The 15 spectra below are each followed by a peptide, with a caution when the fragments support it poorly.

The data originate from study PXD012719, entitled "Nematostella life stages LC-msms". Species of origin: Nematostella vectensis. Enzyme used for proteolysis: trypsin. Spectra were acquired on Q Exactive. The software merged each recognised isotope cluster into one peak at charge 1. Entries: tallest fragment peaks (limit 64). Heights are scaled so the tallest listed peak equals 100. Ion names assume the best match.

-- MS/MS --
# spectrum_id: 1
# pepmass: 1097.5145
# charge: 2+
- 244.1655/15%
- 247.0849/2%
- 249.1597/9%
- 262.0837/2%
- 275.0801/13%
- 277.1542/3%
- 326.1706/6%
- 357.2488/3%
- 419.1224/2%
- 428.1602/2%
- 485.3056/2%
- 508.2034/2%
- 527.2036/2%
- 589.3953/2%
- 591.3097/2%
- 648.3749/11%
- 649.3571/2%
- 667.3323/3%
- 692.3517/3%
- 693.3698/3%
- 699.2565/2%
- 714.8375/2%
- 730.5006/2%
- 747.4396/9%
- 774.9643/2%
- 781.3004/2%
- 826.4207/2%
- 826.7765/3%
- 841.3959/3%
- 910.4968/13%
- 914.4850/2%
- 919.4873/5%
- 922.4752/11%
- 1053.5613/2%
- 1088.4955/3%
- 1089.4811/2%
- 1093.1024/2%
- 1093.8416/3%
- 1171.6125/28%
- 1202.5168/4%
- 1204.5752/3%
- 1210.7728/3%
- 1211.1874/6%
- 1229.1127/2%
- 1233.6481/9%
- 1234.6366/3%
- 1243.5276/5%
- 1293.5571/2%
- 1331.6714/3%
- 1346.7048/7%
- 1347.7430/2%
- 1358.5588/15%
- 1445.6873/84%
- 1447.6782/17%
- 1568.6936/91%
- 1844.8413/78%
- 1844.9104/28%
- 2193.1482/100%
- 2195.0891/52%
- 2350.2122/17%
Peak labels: 591.3097 is y5; 692.3517 is y6 +T; 919.4873 is y8 +NL; 1233.6481 is y11 +SNL; 1346.7048 is y12 +L; 419.1224 is b3 +C(+57.02)EE; 262.0837 is a2; 1088.4955 is prec-17^2
Hits:
1. C(+57.02)EENADQLSNLNLTTSVER via the M+1 peak 0.65

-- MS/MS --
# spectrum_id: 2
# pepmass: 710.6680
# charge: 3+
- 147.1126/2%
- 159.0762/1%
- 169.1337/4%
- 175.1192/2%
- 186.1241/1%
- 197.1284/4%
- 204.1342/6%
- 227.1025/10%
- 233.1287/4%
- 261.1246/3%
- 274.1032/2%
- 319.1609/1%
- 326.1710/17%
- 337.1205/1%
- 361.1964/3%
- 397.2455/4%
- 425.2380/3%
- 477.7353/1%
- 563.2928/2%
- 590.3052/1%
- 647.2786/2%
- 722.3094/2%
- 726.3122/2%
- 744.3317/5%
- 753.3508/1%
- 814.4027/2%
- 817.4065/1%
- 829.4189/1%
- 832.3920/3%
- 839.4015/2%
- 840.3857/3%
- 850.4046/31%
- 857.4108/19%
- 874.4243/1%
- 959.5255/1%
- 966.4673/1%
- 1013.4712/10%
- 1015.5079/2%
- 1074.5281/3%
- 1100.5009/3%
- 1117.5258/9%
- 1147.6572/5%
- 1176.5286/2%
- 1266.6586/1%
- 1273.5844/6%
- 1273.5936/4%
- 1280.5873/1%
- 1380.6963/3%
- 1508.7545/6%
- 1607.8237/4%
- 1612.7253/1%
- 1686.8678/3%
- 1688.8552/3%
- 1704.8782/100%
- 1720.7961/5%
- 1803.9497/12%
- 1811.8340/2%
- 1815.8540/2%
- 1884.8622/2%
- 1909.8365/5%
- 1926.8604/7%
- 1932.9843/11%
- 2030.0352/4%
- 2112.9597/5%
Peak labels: 147.1126 is y1 +K; 204.1342 is y2 +G; 319.1609 is y3 +D; 753.3508 is y6 +YRD; 850.4046 is y7 +P; 1013.4712 is y8 +Y; 1176.5286 is y9 +Y; 1273.5844 is y10 +P; 1815.8540 is y15; 744.3317 is b7; 857.4108 is b8 +L; 477.7353 is b9^2 +P; 1117.5258 is b10 +Y; 1280.5873 is b11 +Y; 1811.8340 is b15; 1926.8604 is b16 +D; 186.1241 is y2-18; 832.3920 is y7-18; 726.3122 is b7-18; 839.4015 is b8-18; 840.3857 is b8-17; 1100.5009 is b10-17; 1909.8365 is b16-17; 829.4189 is a8; 647.2786 is PYRDD internal
Hits:
1. (+43.01)-GVDDRGTLPYYPYRDDGK 0.80

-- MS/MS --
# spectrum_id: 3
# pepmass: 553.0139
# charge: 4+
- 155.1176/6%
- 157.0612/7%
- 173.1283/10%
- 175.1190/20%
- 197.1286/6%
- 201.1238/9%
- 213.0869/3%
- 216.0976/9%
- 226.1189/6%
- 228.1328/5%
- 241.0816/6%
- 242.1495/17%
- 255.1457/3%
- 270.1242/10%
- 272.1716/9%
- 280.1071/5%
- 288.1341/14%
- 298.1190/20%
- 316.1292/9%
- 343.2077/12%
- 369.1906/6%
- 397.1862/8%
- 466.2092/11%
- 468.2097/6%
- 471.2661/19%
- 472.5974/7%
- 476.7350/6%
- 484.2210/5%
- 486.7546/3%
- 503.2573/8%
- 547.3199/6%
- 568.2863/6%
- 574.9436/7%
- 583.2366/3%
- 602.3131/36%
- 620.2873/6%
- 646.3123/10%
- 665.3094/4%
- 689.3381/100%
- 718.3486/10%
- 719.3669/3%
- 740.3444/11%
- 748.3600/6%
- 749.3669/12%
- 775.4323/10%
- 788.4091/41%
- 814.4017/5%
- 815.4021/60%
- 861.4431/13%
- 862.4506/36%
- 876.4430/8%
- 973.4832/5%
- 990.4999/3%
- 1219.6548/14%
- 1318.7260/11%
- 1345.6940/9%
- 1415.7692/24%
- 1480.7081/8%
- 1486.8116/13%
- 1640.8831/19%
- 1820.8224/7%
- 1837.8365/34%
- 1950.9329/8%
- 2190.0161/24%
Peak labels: 175.1190 is y1 +R; 718.3486 is y5; 815.4021 is y6 +P; 476.7350 is y7^2 +H; 740.3444 is y12^2; 574.9436 is y14^3 +DK; 1837.8365 is y15 +D; 1950.9329 is y16 +I; 646.3123 is y10-17^2; 1820.8224 is y15-17; 241.0816 is b2-17; 468.2097 is b4-18; 583.2366 is b5-18
Hits:
1. QEIDDKGNQVEHPDEWLR via the M+1 peak 0.90
Matched intensity: 22%
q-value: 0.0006
Protein match: Alpha-1,4 glucan phosphorylase (NEMVEDRAFT_v1g246875, A7SR65)

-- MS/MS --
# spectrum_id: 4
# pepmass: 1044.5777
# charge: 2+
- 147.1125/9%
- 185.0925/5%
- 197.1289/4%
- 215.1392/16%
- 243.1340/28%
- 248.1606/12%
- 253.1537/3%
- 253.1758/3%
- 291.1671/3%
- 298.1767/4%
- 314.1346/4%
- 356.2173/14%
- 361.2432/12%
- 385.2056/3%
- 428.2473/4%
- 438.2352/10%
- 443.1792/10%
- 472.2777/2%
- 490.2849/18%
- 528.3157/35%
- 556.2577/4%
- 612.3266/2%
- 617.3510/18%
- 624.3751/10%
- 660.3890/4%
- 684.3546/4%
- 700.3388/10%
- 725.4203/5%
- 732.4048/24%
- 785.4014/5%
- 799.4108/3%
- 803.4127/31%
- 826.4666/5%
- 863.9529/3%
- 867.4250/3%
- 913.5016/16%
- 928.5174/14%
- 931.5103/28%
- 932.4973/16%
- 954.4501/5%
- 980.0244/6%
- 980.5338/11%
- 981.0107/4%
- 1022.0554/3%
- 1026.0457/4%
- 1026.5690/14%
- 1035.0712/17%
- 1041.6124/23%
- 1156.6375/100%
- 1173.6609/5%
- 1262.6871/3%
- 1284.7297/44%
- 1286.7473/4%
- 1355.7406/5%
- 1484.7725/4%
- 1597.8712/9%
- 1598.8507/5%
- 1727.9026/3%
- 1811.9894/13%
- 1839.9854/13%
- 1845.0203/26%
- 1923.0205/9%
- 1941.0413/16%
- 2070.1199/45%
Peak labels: 147.1125 is y1 +K; 248.1606 is y2 +T; 361.2432 is y3 +L; 490.2849 is y4 +E; 803.4127 is y7 +PSE; 931.5103 is y8 +K; 1355.7406 is y12; 1845.0203 is y16; 243.1340 is b2 +LE; 356.2173 is b3 +L; 732.4048 is b6 +YGR; 928.5174 is b8 +PV; 1041.6124 is b9 +I; 1156.6375 is b10 +D; 1284.7297 is b11 +K; 1597.8712 is b14 +PSE; 863.9529 is b15^2 +E; 1839.9854 is b16 +L; 1941.0413 is b17 +T; 472.2777 is y4-18; 785.4014 is y7-18; 913.5016 is y8-18; 1923.0205 is b17-18; 215.1392 is a2; 1811.9894 is a16; 1035.0712 is prec-18^2; 185.0925 is PS internal; 197.1289 is PV internal; 314.1346 is PSE internal; 443.1792 is PSEE internal; 556.2577 is PSEEL internal
Hits:
1. LELYGRPVIDKPSEELTK via the M+1 peak 0.99
Matched intensity: 67%
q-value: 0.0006
Protein match: F5/8 type C domain-containing protein (NEMVEDRAFT_v1g240756, A7RUB8)

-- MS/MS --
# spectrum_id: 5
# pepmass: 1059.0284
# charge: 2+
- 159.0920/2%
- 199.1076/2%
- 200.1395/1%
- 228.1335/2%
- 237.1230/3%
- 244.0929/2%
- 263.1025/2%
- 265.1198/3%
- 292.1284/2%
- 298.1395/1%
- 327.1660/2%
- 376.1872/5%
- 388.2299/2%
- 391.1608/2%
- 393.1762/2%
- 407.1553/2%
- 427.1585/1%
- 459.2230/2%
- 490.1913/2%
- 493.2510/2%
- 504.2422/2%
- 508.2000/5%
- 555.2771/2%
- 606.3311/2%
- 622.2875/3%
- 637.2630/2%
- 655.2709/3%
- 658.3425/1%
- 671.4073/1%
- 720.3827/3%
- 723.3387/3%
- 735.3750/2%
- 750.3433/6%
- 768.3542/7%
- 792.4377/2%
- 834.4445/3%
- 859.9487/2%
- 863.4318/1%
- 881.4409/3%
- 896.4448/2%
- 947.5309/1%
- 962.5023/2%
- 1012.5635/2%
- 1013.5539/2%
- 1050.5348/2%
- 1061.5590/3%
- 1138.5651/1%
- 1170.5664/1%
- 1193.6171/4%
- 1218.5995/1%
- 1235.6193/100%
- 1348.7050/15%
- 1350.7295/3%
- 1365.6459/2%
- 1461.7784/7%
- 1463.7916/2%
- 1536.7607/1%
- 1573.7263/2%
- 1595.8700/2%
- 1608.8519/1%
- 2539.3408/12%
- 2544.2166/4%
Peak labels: 388.2299 is y4; 792.4377 is y8; 1138.5651 is y11 +SC(+57.02)V; 1235.6193 is y12 +P; 1348.7050 is y13 +I; 1461.7784 is y14 +L; 1608.8519 is y15 +F; 265.1198 is b2 +TY; 393.1762 is b3 +Q; 508.2000 is b4 +D; 655.2709 is b5 +F; 768.3542 is b6 +L; 881.4409 is b7 +I; 1218.5995 is y12-17; 490.1913 is b4-18; 637.2630 is b5-18; 750.3433 is b6-18; 863.4318 is b7-18; 237.1230 is a2; 228.1335 is GLG internal; 244.0929 is QD internal; 263.1025 is DF internal; 292.1284 is YQ internal; 376.1872 is DFL internal; 391.1608 is QDF internal; 407.1553 is YQD internal; 504.2422 is QDFL internal
Hits:
1. TYQDFLIPSC(+57.02)VFSGLGGVR via the M+1 peak 0.99
Matched intensity: 70%
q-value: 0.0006
Protein match: Class II aldolase/adducin N-terminal domain-containing protein (NEMVEDRAFT_v1g204900, A7S0I0)

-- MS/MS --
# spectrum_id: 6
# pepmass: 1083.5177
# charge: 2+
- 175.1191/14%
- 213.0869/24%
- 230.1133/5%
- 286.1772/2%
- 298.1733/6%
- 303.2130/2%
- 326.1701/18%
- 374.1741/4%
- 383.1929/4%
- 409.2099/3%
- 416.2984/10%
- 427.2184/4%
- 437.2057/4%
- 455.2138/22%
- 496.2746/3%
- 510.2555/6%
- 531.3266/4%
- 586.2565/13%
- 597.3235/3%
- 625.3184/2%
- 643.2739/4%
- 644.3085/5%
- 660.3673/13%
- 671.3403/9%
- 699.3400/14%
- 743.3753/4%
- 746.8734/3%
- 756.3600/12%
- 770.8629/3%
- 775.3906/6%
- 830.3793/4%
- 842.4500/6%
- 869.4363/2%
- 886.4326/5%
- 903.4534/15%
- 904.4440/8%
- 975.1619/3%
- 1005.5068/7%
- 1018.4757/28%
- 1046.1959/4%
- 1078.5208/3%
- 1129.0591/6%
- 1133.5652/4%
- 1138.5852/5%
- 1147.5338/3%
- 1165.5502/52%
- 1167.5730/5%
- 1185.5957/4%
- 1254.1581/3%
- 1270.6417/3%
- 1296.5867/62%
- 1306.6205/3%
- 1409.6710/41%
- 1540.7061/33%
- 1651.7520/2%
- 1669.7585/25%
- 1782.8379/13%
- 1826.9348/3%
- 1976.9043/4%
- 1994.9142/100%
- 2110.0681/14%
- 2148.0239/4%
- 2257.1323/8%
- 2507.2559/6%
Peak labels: 175.1191 is y1 +R; 303.2130 is y2 +K; 416.2984 is y3 +L; 531.3266 is y4 +D; 660.3673 is y5 +E; 775.3906 is y6 +D; 903.4534 is y7 +Q; 1018.4757 is y8 +D; 1165.5502 is y9 +F; 1296.5867 is y10 +M; 1409.6710 is y11 +L; 1540.7061 is y12 +M; 770.8629 is y12^2; 1669.7585 is y13 +E; 1782.8379 is y14 +I; 1994.9142 is y16 +PD; 383.1929 is b4; 496.2746 is b5 +I; 625.3184 is b6 +E; 756.3600 is b7 +M; 869.4363 is b8 +L; 886.4326 is y7-17; 1651.7520 is y13-18; 1976.9043 is y16-18; 597.3235 is a6; 213.0869 is PD internal; 326.1701 is IPD internal; 374.1741 is IEM internal; 455.2138 is PDIE internal; 586.2565 is PDIEM internal; 699.3400 is PDIEML internal
Hits:
1. GIPDIEMLMFDQDEDLKR via the M+1 peak 0.99
Matched intensity: 77%
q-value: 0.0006
Protein match: Protein unc-45 homolog B (NEMVEDRAFT_v1g146974, A7T5P6)

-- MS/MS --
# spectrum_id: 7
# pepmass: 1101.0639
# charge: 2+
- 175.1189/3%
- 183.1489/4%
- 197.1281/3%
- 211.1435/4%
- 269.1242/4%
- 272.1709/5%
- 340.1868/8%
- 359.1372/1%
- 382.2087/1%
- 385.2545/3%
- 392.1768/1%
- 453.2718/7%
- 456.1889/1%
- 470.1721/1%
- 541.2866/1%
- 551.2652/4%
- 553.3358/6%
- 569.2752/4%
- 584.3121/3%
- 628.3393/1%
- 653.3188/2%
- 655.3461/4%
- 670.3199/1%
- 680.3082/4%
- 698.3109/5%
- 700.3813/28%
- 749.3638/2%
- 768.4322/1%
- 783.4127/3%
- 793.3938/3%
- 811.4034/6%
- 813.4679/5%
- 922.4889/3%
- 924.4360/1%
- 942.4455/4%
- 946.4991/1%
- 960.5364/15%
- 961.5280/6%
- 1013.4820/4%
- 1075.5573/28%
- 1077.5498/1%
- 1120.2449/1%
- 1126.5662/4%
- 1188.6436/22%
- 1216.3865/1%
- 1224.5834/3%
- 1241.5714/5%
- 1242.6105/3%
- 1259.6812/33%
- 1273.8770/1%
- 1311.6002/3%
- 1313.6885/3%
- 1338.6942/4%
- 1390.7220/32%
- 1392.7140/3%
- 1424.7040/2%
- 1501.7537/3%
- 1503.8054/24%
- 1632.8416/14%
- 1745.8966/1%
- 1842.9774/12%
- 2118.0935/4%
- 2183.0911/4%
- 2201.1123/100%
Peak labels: 175.1189 is y1 +R; 272.1709 is y2 +P; 385.2545 is y3 +L; 700.3813 is y6 +PSM; 813.4679 is y7 +L; 960.5364 is y8 +F; 1075.5573 is y9 +D; 1188.6436 is y10 +I; 1259.6812 is y11 +A; 1390.7220 is y12 +M; 1503.8054 is y13 +L; 1632.8416 is y14 +E; 1842.9774 is y16 +PL; 359.1372 is b3 +C(+39.99)SK; 456.1889 is b4 +P; 569.2752 is b5 +L; 698.3109 is b6 +E; 811.4034 is b7 +L; 942.4455 is b8 +M; 1013.4820 is b9 +A; 1126.5662 is b10 +I; 1241.5714 is b11 +D; 1501.7537 is b13 +FL; 551.2652 is b5-18; 680.3082 is b6-18; 793.3938 is b7-18; 924.4360 is b8-18; 1224.5834 is b11-17; 670.3199 is a6; 2201.1123 is prec; 183.1489 is PL-28 internal; 211.1435 is PL internal; 340.1868 is PLE internal; 453.2718 is PLEL internal; 584.3121 is PLELM internal; 655.3461 is PLELMA internal
Hits:
1. C(+39.99)SKPLELMAIDFLPSMLPR 0.70

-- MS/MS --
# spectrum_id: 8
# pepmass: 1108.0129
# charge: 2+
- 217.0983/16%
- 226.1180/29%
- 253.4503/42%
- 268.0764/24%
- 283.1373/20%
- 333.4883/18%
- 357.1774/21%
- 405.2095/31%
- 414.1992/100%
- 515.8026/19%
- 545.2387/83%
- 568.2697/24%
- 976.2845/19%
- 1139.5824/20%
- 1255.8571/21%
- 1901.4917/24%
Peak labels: 405.2095 is y4; 568.2697 is y5 +Y; 357.1774 is b3 +(+43.01)-ALE; 414.1992 is b4 +G; 545.2387 is b5 +M
Hits:
1. (+43.01)-ALEGMAEGLAQAWEFYGSNK 0.40

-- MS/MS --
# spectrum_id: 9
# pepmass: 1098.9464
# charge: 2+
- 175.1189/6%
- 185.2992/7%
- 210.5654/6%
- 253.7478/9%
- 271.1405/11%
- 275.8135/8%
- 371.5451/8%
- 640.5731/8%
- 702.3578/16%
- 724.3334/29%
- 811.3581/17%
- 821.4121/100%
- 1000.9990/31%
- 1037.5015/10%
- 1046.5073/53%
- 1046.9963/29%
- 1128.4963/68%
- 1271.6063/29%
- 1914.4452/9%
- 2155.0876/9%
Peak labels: 724.3334 is y7; 811.3581 is y8 +S; 1128.4963 is y11 +PGY; 271.1405 is b3 +VNG
Hits:
1. VNGYEC(+57.02)AC(+57.02)NPGYSGSTC(+57.02)ATK via the M+1 peak 0.60

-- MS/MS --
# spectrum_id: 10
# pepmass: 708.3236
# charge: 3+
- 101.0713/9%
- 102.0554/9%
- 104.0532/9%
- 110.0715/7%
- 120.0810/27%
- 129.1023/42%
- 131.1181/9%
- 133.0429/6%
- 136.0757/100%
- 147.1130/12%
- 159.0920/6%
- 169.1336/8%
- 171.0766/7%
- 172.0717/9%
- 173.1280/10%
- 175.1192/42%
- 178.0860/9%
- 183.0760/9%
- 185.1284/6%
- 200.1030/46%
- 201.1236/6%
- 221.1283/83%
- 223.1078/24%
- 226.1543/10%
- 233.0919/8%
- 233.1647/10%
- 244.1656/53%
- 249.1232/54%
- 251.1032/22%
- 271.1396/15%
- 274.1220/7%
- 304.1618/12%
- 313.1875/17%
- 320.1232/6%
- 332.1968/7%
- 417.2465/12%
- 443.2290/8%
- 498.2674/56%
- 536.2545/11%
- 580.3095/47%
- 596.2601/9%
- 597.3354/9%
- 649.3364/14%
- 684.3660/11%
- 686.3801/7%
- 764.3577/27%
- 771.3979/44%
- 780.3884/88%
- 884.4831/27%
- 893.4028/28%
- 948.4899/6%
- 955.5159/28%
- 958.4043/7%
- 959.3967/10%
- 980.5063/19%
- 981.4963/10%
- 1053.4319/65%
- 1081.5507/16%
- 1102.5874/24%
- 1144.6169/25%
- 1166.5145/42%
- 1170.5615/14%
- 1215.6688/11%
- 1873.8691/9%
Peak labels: 175.1192 is y1 +R; 304.1618 is y2 +E; 417.2465 is y3 +I; 580.3095 is y4 +Y; 780.3884 is y6 +AE; 980.5063 is y8 +SL; 1081.5507 is y9 +T; 251.1032 is b2 +YS; 233.0919 is b2-18; 320.1232 is b3-18; 223.1078 is a2; 102.0554 is imm E; 104.0532 is imm M; 136.0757 is imm Y
Hits:
1. YSSNSEKDMTSLAEYIER 0.99
Matched intensity: 29%
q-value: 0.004
Protein match: Histidine kinase/HSP90-like ATPase domain-containing protein (NEMVEDRAFT_v1g181671, A7RT97)
Peptide ends: one end was not made by the enzyme

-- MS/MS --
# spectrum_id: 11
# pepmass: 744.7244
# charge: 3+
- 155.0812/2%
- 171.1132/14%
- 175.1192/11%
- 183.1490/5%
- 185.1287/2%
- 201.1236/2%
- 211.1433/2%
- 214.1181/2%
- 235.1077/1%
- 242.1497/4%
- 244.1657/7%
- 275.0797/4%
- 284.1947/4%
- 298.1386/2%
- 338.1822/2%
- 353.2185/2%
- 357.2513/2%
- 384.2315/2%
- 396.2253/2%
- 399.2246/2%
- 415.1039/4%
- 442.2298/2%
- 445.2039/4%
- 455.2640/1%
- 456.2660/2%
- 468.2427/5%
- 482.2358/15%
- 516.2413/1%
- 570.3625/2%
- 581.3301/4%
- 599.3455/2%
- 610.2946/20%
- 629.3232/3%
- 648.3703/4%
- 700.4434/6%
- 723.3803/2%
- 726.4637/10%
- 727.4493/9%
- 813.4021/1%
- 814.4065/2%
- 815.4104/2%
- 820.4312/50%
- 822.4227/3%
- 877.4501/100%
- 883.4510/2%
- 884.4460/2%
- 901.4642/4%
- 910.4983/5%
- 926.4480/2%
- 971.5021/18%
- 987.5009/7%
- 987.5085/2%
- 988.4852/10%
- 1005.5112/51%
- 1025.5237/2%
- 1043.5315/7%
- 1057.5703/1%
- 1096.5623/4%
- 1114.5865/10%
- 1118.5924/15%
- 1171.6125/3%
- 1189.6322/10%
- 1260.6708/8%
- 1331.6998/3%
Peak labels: 175.1192 is y1 +R; 338.1822 is y2 +Y; 482.2358 is y4 +GS; 610.2946 is y5 +Q; 723.3803 is y6 +I; 820.4312 is y7 +P; 877.4501 is y8 +G; 1005.5112 is y9 +Q; 1118.5924 is y10 +L; 1189.6322 is y11 +A; 1260.6708 is y12 +A; 1331.6998 is y13 +A; 171.1132 is b2 +AV; 284.1947 is b3 +I; 399.2246 is b4 +D; 599.3455 is b6 +SI; 901.4642 is b10; 1043.5315 is b12 +AA; 1114.5865 is b13 +A; 987.5009 is y9-18; 988.4852 is y9-17; 1171.6125 is y11-18; 468.2427 is b5-18; 581.3301 is b6-18; 883.4510 is b10-18; 1025.5237 is b12-18; 1096.5623 is b13-18; 155.0812 is GP internal; 183.1490 is PI-28 internal; 185.1287 is AL internal; 201.1236 is SI internal; 211.1433 is PI internal; 214.1181 is AAA internal; 242.1497 is LQ internal; 396.2253 is LQGP internal
Hits:
1. AVIDSIGSSAAAALQGPIQGSYR 0.99
Matched intensity: 78%
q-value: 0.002
Protein match: Enhancer of mRNA-decapping protein 4 C-terminal domain-containing protein (NEMVEDRAFT_v1g220599, A7T0T8)
Peptide ends: one end was not made by the enzyme

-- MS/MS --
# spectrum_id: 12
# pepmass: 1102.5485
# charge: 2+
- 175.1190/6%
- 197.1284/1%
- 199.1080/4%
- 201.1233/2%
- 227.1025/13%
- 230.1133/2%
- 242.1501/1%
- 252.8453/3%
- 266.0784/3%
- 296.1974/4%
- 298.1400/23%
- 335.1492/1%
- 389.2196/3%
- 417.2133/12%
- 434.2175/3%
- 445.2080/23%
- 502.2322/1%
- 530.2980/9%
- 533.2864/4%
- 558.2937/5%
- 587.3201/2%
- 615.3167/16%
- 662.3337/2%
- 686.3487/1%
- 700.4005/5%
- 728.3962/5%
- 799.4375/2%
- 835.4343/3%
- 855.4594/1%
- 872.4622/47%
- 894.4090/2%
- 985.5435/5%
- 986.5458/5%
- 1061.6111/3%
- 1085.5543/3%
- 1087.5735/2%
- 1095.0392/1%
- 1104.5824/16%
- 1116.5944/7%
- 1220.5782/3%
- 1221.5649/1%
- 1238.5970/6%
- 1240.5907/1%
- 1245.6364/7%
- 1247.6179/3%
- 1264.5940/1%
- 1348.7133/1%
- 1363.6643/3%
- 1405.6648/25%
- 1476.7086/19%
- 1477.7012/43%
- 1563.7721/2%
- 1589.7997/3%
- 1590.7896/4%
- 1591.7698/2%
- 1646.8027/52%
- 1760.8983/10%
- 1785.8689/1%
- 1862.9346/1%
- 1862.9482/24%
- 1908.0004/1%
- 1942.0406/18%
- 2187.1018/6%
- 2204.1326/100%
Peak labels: 175.1190 is y1 +R; 335.1492 is y2 +C(+57.02); 434.2175 is y3 +V; 533.2864 is y4 +V; 662.3337 is y5 +E; 872.4622 is y7 +PL; 985.5435 is y8 +I; 1116.5944 is y9 +M; 1245.6364 is y10 +E; 1405.6648 is y11 +C(+57.02); 1476.7086 is y12 +A; 1589.7997 is y13 +I; 1646.8027 is y14 +G; 227.1025 is b2 +PE; 298.1400 is b3 +A; 445.2080 is b4 +F; 558.2937 is b5 +I; 615.3167 is b6 +G; 728.3962 is b7 +I; 799.4375 is b8 +A; 199.1080 is a2; 417.2133 is a4; 530.2980 is a5; 587.3201 is a6; 700.4005 is a7; 242.1501 is GIA internal; 389.2196 is AFIG internal; 986.5458 is y8+i; 1590.7896 is y13+i
Hits:
1. PEAFIGIAC(+57.02)EMIPLEVVC(+57.02)R 0.99
Matched intensity: 53%
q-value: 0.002
Protein match: PurE domain-containing protein (NEMVEDRAFT_v1g142804, A7T273)
Peptide ends: one end was not made by the enzyme

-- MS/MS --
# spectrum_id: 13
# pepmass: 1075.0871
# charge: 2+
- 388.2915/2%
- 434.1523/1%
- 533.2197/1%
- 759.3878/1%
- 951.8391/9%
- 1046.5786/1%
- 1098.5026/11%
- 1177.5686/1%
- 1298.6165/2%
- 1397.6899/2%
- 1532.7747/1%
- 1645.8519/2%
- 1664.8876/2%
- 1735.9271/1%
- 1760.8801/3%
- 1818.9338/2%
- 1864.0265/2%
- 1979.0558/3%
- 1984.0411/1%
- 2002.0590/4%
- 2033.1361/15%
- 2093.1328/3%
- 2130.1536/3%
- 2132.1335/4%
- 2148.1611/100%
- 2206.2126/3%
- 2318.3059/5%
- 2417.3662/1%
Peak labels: 388.2915 is y3 +KLK; 2033.1361 is y18; 1532.7747 is b14; 1645.8519 is b15 +I; 1760.8801 is b16 +D; 2002.0590 is b18 +KL; 1984.0411 is b18-18; 2148.1611 is prec
Hits:
1. DTRPTSGVTYVQQVIDKLK via the M+1 peak 0.90
Matched intensity: 69%
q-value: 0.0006
Protein match: 2,3-bisphosphoglycerate-independent phosphoglycerate mutase (NEMVEDRAFT_v1g183697, A7RZB7)

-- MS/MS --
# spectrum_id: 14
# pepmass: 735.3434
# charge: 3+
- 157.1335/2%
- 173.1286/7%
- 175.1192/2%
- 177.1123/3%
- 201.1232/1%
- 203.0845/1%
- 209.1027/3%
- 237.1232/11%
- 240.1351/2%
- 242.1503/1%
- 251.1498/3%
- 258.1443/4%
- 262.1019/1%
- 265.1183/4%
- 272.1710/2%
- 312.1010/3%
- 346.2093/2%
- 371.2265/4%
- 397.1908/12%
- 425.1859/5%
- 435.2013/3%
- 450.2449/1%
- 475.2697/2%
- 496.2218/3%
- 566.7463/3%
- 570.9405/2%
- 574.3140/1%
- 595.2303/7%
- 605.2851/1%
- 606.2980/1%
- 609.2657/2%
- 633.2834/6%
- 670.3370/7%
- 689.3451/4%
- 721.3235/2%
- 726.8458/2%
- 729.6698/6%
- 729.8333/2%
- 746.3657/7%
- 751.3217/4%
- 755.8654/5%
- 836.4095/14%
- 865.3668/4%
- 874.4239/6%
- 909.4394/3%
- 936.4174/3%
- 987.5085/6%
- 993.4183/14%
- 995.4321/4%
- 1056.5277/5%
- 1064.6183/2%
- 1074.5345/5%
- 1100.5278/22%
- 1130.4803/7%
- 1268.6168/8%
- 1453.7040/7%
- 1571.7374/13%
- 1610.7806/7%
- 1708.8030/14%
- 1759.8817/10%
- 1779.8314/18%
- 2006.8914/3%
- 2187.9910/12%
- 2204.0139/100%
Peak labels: 435.2013 is y3 +C(+57.02)QK; 595.2303 is y4 +C(+57.02); 751.3217 is y6 +GV; 865.3668 is y7 +N; 993.4183 is y9 +GA; 1130.4803 is y10 +H; 609.2657 is y11^2 +S; 729.8333 is y13^2 +QI; 1571.7374 is y14 +I; 1708.8030 is y15 +H; 1779.8314 is y16 +A; 312.1010 is b3 +C(+39.99)PA; 425.1859 is b4 +I; 496.2218 is b5 +A; 633.2834 is b6 +H; 746.3657 is b7 +I; 874.4239 is b8 +Q; 987.5085 is b9 +I; 1074.5345 is b10 +S; 606.2980 is b11^2 +H; 1268.6168 is b12 +G; 670.3370 is b13^2 +A; 1453.7040 is b14 +N; 755.8654 is b15^2 +G; 258.1443 is y2-17; 721.3235 is y13-17^2; 1056.5277 is b10-18; 397.1908 is a4; 605.2851 is a6; 729.6698 is prec-17^3; 2204.0139 is prec; 173.1286 is IS-28 internal; 201.1232 is IS internal; 209.1027 is AH internal; 242.1503 is IQ internal; 251.1498 is HI internal; 450.2449 is AHIQ internal
Hits:
1. C(+39.99)PAIAHIQISHGANGVC(+57.02)C(+57.02)QK 0.70

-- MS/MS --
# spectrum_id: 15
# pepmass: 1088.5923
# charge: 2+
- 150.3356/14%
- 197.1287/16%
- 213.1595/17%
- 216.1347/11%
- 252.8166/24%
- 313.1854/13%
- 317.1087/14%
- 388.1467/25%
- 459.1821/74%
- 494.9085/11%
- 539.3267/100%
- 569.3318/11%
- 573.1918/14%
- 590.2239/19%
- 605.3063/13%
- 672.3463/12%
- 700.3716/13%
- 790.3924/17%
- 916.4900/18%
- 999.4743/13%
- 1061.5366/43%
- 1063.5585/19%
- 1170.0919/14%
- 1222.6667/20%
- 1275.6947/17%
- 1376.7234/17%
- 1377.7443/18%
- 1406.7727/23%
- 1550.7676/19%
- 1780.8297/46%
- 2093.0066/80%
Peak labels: 605.3063 is y5; 790.3924 is y7 +AN; 1061.5366 is y10 +ATV; 1275.6947 is y12 +TL; 1376.7234 is y13 +T; 916.4900 is y17^2; 213.1595 is b2 +LV; 700.3716 is b6
Hits:
1. LVMEQVVTTLATVANTVEEK via the M+1 peak 0.90
Matched intensity: 20%
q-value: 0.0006
Protein match: Importin-5 (NEMVEDRAFT_v1g235624, A7SKV7)